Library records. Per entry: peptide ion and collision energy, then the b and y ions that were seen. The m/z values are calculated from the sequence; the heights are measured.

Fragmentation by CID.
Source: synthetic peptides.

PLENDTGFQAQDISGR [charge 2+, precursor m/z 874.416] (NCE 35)
> 319.172:33 "y3+"
> 340.187:16 "b3+"
> 432.257:50 "y4+"
> 437.723:3 "y8++"
> 454.230:13 "b4+"
> 511.257:2 "y9++"
> 539.767:1 "y10++"
> 547.283:51 "y5+"
> 569.257:55 "b5+"
> 590.291:1 "y11++"
> 647.805:4 "y12++"
> 670.304:10 "b6+"
> 675.342:49 "y6+"
> 704.826:1 "y13++"
> 727.326:5 "b7+"
> 746.379:96 "y7+"
> 769.348:7 "y14++"
> 825.890:5 "y15++"
> 1002.453:19 "b9+"
> 1021.506:44 "y9+"
> 1073.490:13 "b10+"
> 1078.528:100 "y10+"
> 1179.575:100 "y11+"
> 1201.548:15 "b11+"
> 1294.602:26 "y12+"
> 1316.575:29 "b12+"
> 1408.645:36 "y13+"
> 1429.659:17 "b13+"
> 1516.691:5 "b14+"
> 1537.688:20 "y14+"
> 1573.713:2 "b15+"
> 1650.772:1 "y15+"

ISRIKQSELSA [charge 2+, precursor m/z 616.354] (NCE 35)
> 177.087:2 "y2+"
> 201.123:8 "b2+"
> 290.171:12 "y3+"
> 299.705:2 "b5++"
> 357.224:29 "b3+"
> 363.735:5 "b6++"
> 381.703:6 "y7++"
> 407.251:8 "b7++"
> 419.214:6 "y4+"
> 438.245:3 "y8++"
> 470.309:44 "b4+"
> 471.772:30 "b8++"
> 506.246:27 "y5+"
> 516.296:8 "y9++"
> 528.314:95 "b9++"
> 559.812:25 "y10++"
> 571.830:94 "b10++"
> 598.404:100 "b5+"
> 634.304:6 "y6+"
> 726.462:58 "b6+"
> 762.399:8 "y7+"
> 813.494:24 "b7+"
> 875.483:8 "y8+"
> 942.537:63 "b8+"
> 1031.584:3 "y9+"
> 1055.621:15 "b9+"
> 1118.616:1 "y10+"

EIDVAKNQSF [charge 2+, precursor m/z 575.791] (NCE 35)
> 166.086:6 "y1+"
> 243.134:13 "b2+"
> 253.118:16 "y2+"
> 358.161:9 "b3+"
> 381.177:3 "y3+"
> 385.706:3 "b7++"
> 397.214:3 "y7++"
> 454.727:12 "y8++"
> 457.229:19 "b4+"
> 493.251:20 "b9++"
> 495.220:13 "y4+"
> 511.269:12 "y9++"
> 528.266:20 "b5+"
> 623.315:46 "y5+"
> 656.361:4 "b6+"
> 694.352:100 "y6+"
> 770.404:1 "b7+"
> 793.420:10 "y7+"
> 898.463:12 "b8+"
> 908.447:29 "y8+"
> 985.495:6 "b9+"

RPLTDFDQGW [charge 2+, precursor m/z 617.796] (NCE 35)
> 205.097:34 "y1+"
> 254.161:11 "b2+"
> 262.119:49 "y2+"
> 292.164:4 "b5++"
> 367.245:12 "b3+"
> 390.177:24 "y3+"
> 423.211:6 "b7++"
> 468.293:18 "b4+"
> 487.241:15 "b8++"
> 505.204:11 "y4+"
> 515.751:60 "b9++"
> 583.320:25 "b5+"
> 652.273:9 "y5+"
> 730.388:38 "b6+"
> 767.299:6 "y6+"
> 845.415:73 "b7+"
> 868.347:8 "y7+"
> 973.474:100 "b8+"
> 981.431:5 "y8+"
> 1030.495:90 "b9+"

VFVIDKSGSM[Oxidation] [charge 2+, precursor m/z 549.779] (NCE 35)
> 166.053:2 "y1+"
> 247.144:51 "b2+"
> 253.085:2 "y2+"
> 310.107:2 "y3+"
> 346.213:34 "b3+"
> 397.139:5 "y4+"
> 423.740:2 "b8++"
> 426.710:11 "y8++"
> 459.297:16 "b4+"
> 500.244:8 "y9++"
> 525.234:7 "y5+"
> 574.324:6 "b5+"
> 640.261:56 "y6+"
> 702.419:4 "b6+"
> 753.345:84 "y7+"
> 789.451:3 "b7+"
> 846.472:4 "b8+"
> 852.413:100 "y8+"
> 933.504:6 "b9+"
> 999.482:2 "y9+"

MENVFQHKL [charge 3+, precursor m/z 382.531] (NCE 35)
> 260.197:2 "y2+"
> 261.090:8 "b2+"
> 336.695:3 "y5++"
> 375.133:2 "b3+"
> 397.256:5 "y3+"
> 443.697:32 "b7++"
> 474.202:6 "b4+"
> 507.745:100 "b8++"
> 525.314:4 "y4+"
> 672.383:3 "y5+"

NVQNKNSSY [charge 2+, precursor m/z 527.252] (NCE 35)
> 182.081:24 "y1+"
> 214.119:21 "b2+"
> 269.113:10 "y2+"
> 292.661:6 "b5++"
> 342.177:13 "b3+"
> 356.145:7 "y3+"
> 393.199:8 "b7++"
> 420.696:11 "y7++"
> 436.715:100 "b8++"
> 456.220:6 "b4+"
> 470.188:15 "y4+"
> 584.315:7 "b5+"
> 598.283:9 "y5+"
> 698.358:13 "b6+"
> 712.326:17 "y6+"
> 785.390:12 "b7+"
> 840.385:42 "y7+"
> 872.422:31 "b8+"

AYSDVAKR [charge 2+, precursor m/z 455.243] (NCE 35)
> 175.119:11 "y1+"
> 235.108:21 "b2+"
> 237.163:4 "y4++"
> 294.677:3 "y5++"
> 303.214:6 "y2+"
> 322.140:6 "b3+"
> 338.193:54 "y6++"
> 374.251:23 "y3+"
> 419.725:37 "y7++"
> 437.167:14 "b4+"
> 473.319:23 "y4+"
> 536.235:5 "b5+"
> 588.346:22 "y5+"
> 607.272:3 "b6+"
> 675.378:100 "y6+"
> 735.367:4 "b7+"
> 838.442:1 "y7+"

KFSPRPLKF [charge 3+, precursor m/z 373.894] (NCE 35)
> 166.086:15 "y1+"
> 276.171:15 "b2+"
> 379.240:6 "y6++"
> 413.750:6 "b7++"
> 422.756:27 "y7++"
> 496.290:100 "y8++"
> 504.318:3 "y4+"
> 826.493:3 "b7+"

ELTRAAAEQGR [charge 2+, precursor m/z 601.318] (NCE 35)
> 175.119:4 "y1+"
> 232.140:4 "y2+"
> 243.134:2 "b2+"
> 280.643:1 "y5++"
> 344.182:2 "b3+"
> 360.199:60 "y3+"
> 421.722:5 "b8++"
> 429.731:6 "y8++"
> 480.254:8 "y9++"
> 489.242:14 "y4+"
> 500.283:16 "b4+"
> 536.797:100 "y10++"
> 560.279:29 "y5+"
> 571.320:10 "b5+"
> 631.316:43 "y6+"
> 642.357:11 "b6+"
> 702.353:67 "y7+"
> 713.394:22 "b7+"
> 842.437:82 "b8+"
> 970.495:16 "b9+"
> 1027.517:19 "b10+"

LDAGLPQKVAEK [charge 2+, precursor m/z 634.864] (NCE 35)
> 229.118:1 "b2+"
> 276.155:2 "y2+"
> 347.193:4 "y3+"
> 357.177:10 "b4+"
> 400.237:14 "y7++"
> 446.261:3 "y4+"
> 456.779:2 "y8++"
> 470.261:7 "b5+"
> 485.290:4 "y9++"
> 520.809:100 "y10++"
> 561.811:2 "b11++"
> 574.356:3 "y5+"
> 578.322:7 "y11++"
> 702.414:2 "y6+"
> 799.467:78 "y7+"
> 912.551:3 "y8+"
> 922.536:4 "b9+"
> 969.573:4 "y9+"
> 993.573:4 "b10+"
> 1040.610:3 "y10+"
> 1122.615:6 "b11+"

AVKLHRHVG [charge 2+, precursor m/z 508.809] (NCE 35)
> 171.113:3 "b2+"
> 175.108:6 "y2+"
> 234.638:1 "y4++"
> 299.208:8 "b3+"
> 303.167:9 "y5++"
> 359.709:9 "y6++"
> 412.292:50 "b4+"
> 421.759:5 "b7++"
> 423.756:92 "y7++"
> 468.268:47 "y4+"
> 471.293:5 "b8++"
> 473.291:12 "y8++"
> 549.351:23 "b5+"
> 605.327:100 "y5+"
> 718.411:73 "y6+"
> 842.511:7 "b7+"
> 846.506:10 "y7+"

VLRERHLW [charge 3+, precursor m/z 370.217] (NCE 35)
> 185.134:3 "b3++"
> 205.097:41 "y1+"
> 306.174:7 "y4++"
> 318.181:17 "y2+"
> 327.706:4 "b5++"
> 396.235:45 "b6++"
> 448.746:11 "y6++"
> 452.777:100 "b7++"
> 455.240:3 "y3+"
> 498.303:5 "b4+"
> 505.288:20 "y7++"
> 611.341:1 "y4+"
> 654.405:4 "b5+"

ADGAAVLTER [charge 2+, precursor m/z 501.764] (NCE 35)
> 187.071:4 "b2+"
> 244.093:9 "b3+"
> 315.130:16 "b4+"
> 380.222:5 "y7++"
> 386.167:25 "b5+"
> 405.209:36 "y3+"
> 408.732:6 "y8++"
> 466.246:3 "y9++"
> 485.235:49 "b6+"
> 518.293:100 "y4+"
> 598.320:21 "b7+"
> 617.362:64 "y5+"
> 688.399:52 "y6+"
> 759.436:3 "y7+"
> 816.457:11 "y8+"